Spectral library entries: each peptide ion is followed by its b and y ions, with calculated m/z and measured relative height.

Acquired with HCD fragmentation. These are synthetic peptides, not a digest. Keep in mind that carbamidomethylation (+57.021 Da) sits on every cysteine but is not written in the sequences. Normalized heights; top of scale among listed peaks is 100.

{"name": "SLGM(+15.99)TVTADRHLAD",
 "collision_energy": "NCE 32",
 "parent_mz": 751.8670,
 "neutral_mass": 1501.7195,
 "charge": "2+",
 "mz_values": [201.123, 205.082, 258.145, 405.180, 455.225, 506.228, 549.781, 593.288, 605.296, 611.326, 623.298, 649.830, 651.809, 685.348, 708.351, 726.353, 797.390, 898.438, 997.506, 1048.509, 1098.554, 1185.568, 1302.611],
 "intensity_values": [18, 4, 39, 17, 6, 8, 17, 29, 5, 21, 7, 21, 25, 11, 5, 16, 24, 100, 34, 3, 49, 9, 9],
 "annotation": ["b2", "y2", "b3", "b4", "y4", "b5", "y10++", "b11++", "b6", "y5", "y11++", "b12++", "y12++", "b13++", "y13++", "y6", "y7", "y8", "y9", "b10", "y10", "b11", "y12"]}

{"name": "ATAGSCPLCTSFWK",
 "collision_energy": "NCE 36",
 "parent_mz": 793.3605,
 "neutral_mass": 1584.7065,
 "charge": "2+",
 "mz_values": [147.113, 173.092, 244.129, 301.151, 333.192, 388.183, 480.261, 519.758, 567.293, 599.773, 668.340, 828.371, 941.455, 1038.508, 1198.538, 1285.570, 1342.592, 1413.629],
 "intensity_values": [22, 24, 6, 8, 33, 3, 15, 14, 25, 3, 28, 42, 18, 100, 16, 5, 9, 4],
 "annotation": ["y1", "b2", "b3", "b4", "y2", "b5", "y3", "y8++", "y4", "y9++", "y5", "y6", "y7", "y8", "y9", "y10", "y11", "y12"]}

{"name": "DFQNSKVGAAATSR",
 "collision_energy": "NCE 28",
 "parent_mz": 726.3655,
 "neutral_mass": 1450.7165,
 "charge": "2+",
 "mz_values": [175.119, 262.151, 263.103, 363.199, 391.161, 430.751, 434.236, 474.267, 505.204, 505.273, 531.289, 576.310, 592.236, 595.318, 633.331, 668.852, 720.331, 732.400, 819.400, 860.495, 876.421, 947.527, 1018.495, 1061.570, 1089.532, 1189.628, 1277.612],
 "intensity_values": [7, 5, 14, 8, 17, 2, 12, 4, 10, 15, 19, 11, 22, 36, 100, 67, 7, 85, 30, 28, 3, 28, 3, 29, 2, 5, 1],
 "annotation": ["y1", "y2", "b2", "y3", "b3", "y9++", "y4", "y10++", "b4", "y5", "y11++", "y6", "b5", "y12++", "y7", "y13++", "b6", "y8", "b7", "y9", "b8", "y10", "b10", "y11", "b11", "y12", "b13"]}

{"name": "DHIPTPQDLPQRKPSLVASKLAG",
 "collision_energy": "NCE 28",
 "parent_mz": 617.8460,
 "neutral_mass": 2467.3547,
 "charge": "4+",
 "mz_values": [147.076, 253.093, 260.160, 366.177, 452.712, 471.785, 475.287, 484.628, 509.254, 522.323, 541.958, 546.325, 564.278, 635.702, 641.686, 645.393, 669.385, 701.736, 726.438, 739.430, 782.980, 840.494, 904.416, 953.049],
 "intensity_values": [6, 97, 2, 73, 6, 5, 3, 7, 3, 22, 3, 8, 14, 57, 2, 5, 10, 100, 35, 24, 6, 6, 14, 18],
 "annotation": ["y2", "b2", "y3", "b3", "b8++", "y10++", "y5", "y14+++", "b9++", "y15+++", "b14+++", "y6", "b5", "y18+++", "b17+++", "y7", "y19+++", "y20+++", "y14++", "y21+++", "y15++", "y16++", "b8", "y18++"]}

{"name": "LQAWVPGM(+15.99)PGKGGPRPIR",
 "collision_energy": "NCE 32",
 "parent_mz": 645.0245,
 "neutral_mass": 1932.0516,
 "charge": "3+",
 "mz_values": [175.119, 242.150, 288.203, 313.187, 385.256, 499.266, 517.815, 591.332, 598.335, 619.843, 668.369, 717.904, 752.453, 810.943, 823.435, 846.462, 910.491, 1034.622],
 "intensity_values": [9, 31, 1, 22, 3, 7, 10, 1, 5, 3, 100, 22, 1, 18, 1, 35, 1, 1],
 "annotation": ["y1", "b2", "y2", "b3", "y3", "b4", "y10++", "y11++", "b5", "y12++", "y13++", "y14++", "y7", "y15++", "b16++", "y16++", "y17++", "y10"]}

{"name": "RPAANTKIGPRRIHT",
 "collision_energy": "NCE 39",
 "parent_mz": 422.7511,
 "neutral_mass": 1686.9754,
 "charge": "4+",
 "mz_values": [120.066, 254.161, 257.124, 325.198, 359.893, 370.208, 390.235, 396.235, 418.746, 426.756, 440.265, 475.288, 477.960, 510.278, 526.310, 539.336, 581.844, 589.859, 611.326, 646.881, 682.399, 682.411, 717.918, 739.421, 766.444],
 "intensity_values": [8, 26, 11, 100, 1, 2, 3, 66, 19, 2, 3, 59, 1, 42, 3, 42, 5, 30, 9, 8, 4, 4, 5, 2, 1],
 "annotation": ["y1", "b2", "y2", "b3", "y9+++", "y3", "y6++", "b4", "y7++", "b8++", "b12+++", "y8++", "b13+++", "b5", "y4", "y9++", "b11++", "y10++", "b6", "y11++", "y12++", "y5", "y13++", "b7", "y14++"]}

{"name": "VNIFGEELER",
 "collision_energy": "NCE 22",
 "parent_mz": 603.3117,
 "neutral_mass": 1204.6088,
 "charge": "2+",
 "mz_values": [175.119, 214.119, 304.162, 327.203, 417.246, 440.214, 474.271, 496.756, 531.293, 546.288, 553.777, 660.335, 675.331, 732.352, 789.378, 879.421, 902.462, 992.505, 1031.504, 1106.548],
 "intensity_values": [4, 100, 4, 53, 4, 2, 11, 16, 2, 7, 7, 2, 7, 61, 1, 73, 1, 29, 1, 4],
 "annotation": ["y1", "b2", "y2", "b3", "y3", "y7++", "b4", "y8++", "b5", "y4", "y9++", "b6", "y5", "y6", "b7", "y7", "b8", "y8", "b9", "y9"]}

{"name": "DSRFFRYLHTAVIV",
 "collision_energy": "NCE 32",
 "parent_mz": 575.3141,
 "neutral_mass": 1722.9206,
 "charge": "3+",
 "mz_values": [118.086, 231.170, 543.280, 611.809, 662.333, 697.852, 747.386, 803.928],
 "intensity_values": [10, 13, 2, 16, 10, 79, 100, 16],
 "annotation": ["y1", "y2", "b8++", "b9++", "b10++", "b11++", "b12++", "b13++"]}

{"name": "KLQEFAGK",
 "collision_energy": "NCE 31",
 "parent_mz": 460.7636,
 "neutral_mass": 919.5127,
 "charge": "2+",
 "mz_values": [147.113, 204.134, 242.186, 275.171, 422.240, 551.282, 646.356, 679.341, 774.414, 792.425],
 "intensity_values": [100, 37, 16, 17, 24, 19, 10, 43, 17, 73],
 "annotation": ["y1", "y2", "b2", "y3", "y4", "y5", "b5", "y6", "b7", "y7"]}

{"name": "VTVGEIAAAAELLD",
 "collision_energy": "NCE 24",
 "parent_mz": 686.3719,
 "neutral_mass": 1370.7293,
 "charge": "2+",
 "mz_values": [134.045, 201.123, 247.129, 357.213, 360.213, 486.256, 489.255, 560.293, 599.340, 631.330, 670.377, 702.367, 741.414, 773.404, 812.451, 883.488, 886.488, 1012.531, 1125.615],
 "intensity_values": [4, 10, 64, 4, 10, 10, 7, 10, 11, 10, 10, 8, 16, 7, 27, 21, 3, 100, 37],
 "annotation": ["y1", "b2", "y2", "b4", "y3", "b5", "y4", "y5", "b6", "y6", "b7", "y7", "b8", "y8", "b9", "b10", "y9", "b11", "b12"]}